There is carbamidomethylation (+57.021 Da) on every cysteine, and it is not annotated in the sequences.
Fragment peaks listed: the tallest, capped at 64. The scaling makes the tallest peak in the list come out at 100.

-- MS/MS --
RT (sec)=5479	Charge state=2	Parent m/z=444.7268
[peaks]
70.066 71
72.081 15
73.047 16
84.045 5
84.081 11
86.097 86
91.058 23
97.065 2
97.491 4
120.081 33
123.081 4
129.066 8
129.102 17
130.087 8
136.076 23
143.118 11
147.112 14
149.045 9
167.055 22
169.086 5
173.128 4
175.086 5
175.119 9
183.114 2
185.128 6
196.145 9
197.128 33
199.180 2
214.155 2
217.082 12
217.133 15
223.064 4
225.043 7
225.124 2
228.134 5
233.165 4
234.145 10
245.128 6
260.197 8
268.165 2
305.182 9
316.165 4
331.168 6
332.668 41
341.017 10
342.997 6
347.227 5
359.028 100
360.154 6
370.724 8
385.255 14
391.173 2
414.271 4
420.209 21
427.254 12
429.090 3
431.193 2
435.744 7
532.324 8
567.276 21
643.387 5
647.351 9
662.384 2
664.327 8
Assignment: [-17.0265]-QIPFDASK (confidence 99%)
PTMs: cyclisation to pyroglutamate on the N-terminus; Elemental formula: C41H61N9O13; Precursor error: +0.2 ppm; Intensity explained: 50%; Backbone bonds with an ion: 6 of 7; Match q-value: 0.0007; Protein: Scinderin (Scin, Q60604)
Assigned peaks: 70.07 is P immonium, 84.05 is a1+, 84.08 is K-NH3 immonium, 86.10 is L/I immonium, 120.08 is F immonium, 129.10 is y1-H2O+, 130.09 is y1-NH3+, 147.11 is y1+, 197.13 is a2+, 217.13 is PF-CO internal, 225.12 is b2+, 234.15 is y2+, 245.13 is PF internal, 305.18 is y3+, 332.67 is y6++, 360.15 is PFD internal, 420.21 is y4+, 431.19 is PFDA internal, 567.28 is y5+, 664.33 is y6+

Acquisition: organism=Mus musculus. Digested with trypsin. The mass spectrometer was Q Exactive Plus.